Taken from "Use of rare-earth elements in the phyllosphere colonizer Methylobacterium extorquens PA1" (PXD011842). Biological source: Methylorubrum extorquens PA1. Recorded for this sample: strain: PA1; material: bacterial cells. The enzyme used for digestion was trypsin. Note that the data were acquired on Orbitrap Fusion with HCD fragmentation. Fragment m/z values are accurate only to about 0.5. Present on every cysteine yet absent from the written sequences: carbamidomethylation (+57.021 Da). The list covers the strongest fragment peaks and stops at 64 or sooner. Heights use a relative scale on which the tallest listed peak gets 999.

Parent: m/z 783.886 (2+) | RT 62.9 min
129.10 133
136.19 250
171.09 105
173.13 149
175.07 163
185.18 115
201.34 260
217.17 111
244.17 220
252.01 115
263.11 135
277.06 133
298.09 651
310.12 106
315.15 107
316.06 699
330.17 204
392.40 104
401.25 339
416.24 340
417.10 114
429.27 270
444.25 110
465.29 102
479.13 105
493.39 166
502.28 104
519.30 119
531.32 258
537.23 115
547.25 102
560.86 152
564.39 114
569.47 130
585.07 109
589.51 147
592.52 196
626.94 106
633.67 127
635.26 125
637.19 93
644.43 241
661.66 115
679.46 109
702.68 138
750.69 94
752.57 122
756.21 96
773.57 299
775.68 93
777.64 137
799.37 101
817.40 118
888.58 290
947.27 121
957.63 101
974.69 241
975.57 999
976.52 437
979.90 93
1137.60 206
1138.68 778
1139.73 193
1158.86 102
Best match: VTDLYSN[+0.9840]EIDQLR - 0.99
Modified residues: deamidation on N7; Elemental formula: C67H107N17O26; Bond coverage: 10 of 12; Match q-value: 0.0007; From protein: Cyclic nucleotide-binding domain-containing protein (eshA, A0A1P8QJB3); Protein's organism: Methylorubrum extorquens; Observed mass: 1565.757 Da; Residues the ladder does not order: V1-T2, Q11-L12
Peak identities: 175.07 = y1, 416.24 = y3, 531.32 = y4, 644.43 = y5, 773.57 = y6, 888.58 = y7, 975.57 = y8, 1138.68 = y9, 201.34 = b2, 316.06 = b3, 429.27 = b4, 592.52 = b5, 679.46 = b6, 298.09 = b3-H2O, 173.13 = a2, 401.25 = a4, 564.39 = a5, 136.19 = imm(Y), 417.10 = y3 isotope, 976.52 = y8 isotope, 1139.73 = y9 isotope